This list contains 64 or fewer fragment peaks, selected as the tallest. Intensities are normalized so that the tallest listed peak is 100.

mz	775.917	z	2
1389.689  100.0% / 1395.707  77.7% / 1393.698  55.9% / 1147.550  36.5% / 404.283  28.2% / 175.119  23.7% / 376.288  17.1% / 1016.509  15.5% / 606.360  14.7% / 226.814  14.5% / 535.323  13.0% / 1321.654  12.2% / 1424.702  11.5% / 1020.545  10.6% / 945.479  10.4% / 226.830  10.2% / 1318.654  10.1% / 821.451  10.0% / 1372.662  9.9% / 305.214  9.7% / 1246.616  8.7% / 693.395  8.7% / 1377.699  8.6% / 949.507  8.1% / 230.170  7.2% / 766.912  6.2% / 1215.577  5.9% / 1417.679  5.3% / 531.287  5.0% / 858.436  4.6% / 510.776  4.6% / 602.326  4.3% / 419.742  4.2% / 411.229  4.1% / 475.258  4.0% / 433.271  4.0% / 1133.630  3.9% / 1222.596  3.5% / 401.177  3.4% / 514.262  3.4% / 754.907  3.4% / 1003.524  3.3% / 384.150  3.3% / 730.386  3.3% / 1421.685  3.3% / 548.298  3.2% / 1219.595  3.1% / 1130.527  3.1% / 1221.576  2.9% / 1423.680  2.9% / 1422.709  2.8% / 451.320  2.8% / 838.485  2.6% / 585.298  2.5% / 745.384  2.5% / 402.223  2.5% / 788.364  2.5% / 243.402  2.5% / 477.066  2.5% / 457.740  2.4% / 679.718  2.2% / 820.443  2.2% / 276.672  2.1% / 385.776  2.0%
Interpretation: [TMTpro]-VMASQQALQDR (99%)
Modifications: a TMTpro tag on the N-terminus | Monoisotopic mass: 1549.8207 Da | Observed mass: 1549.819 Da
Ion assignments: 175.119 y1; 531.287 y4; 602.326 y5; 730.386 y6; 858.436 y7; 945.479 y8; 1016.509 y9; 1147.550 y10; 404.283 b1; 535.323 b2; 606.360 b3; 693.395 b4; 821.451 b5; 949.507 b6; 1020.545 b7; 1133.630 b8; 401.177 y3-17; 514.262 y4-17; 585.298 y5-17; 1130.527 y10-17; 1003.524 b7-17; 376.288 a1; 766.912 precursor-18^2; 305.214 whole tag

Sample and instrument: The digestion used trypsin. Mass spectrometer: Orbitrap Fusion Lumos.